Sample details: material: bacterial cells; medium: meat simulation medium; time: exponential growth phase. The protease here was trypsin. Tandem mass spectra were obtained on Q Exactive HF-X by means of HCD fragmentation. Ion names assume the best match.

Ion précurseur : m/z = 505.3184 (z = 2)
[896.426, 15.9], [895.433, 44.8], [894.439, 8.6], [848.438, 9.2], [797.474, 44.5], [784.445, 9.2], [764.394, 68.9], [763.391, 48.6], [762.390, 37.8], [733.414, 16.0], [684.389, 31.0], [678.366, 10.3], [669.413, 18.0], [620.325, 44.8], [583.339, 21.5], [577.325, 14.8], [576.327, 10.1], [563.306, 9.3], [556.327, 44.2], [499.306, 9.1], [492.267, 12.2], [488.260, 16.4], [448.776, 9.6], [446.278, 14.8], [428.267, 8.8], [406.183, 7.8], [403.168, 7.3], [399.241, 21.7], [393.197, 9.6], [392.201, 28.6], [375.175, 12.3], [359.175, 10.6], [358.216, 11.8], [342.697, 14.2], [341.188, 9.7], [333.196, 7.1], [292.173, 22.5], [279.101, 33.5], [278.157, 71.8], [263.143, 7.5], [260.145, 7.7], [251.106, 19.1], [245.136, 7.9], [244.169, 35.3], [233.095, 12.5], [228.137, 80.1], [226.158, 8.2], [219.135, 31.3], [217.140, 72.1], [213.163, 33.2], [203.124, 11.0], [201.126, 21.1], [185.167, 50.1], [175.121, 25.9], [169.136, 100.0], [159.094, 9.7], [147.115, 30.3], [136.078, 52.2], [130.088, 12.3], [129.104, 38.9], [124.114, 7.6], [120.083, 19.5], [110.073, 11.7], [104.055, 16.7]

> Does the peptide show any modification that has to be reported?
None to report.

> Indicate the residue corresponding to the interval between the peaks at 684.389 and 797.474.
The gap amounts to 113.085; the matching residue is leucine or isoleucine (L/I) at residue mass 113.084.

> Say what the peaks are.
110.073 immonium H
175.121 y(1)
185.167 a(2)
213.163 b(2)
292.173 y(5)++
333.196 y(3)
342.697 y(6)++
399.241 y(7)++
428.267 y(4)-H2O
446.278 y(4)
448.776 y(8)++
583.339 y(5)
684.389 y(6)
797.474 y(7)

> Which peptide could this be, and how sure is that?
LVLTHLSAR
Match confidence: 99%

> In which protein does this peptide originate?
Ribonuclease Z (rnz, A0AB35FX13, Leuconostoc gelidum), residues 269 to 277 (shared; other genes: 1).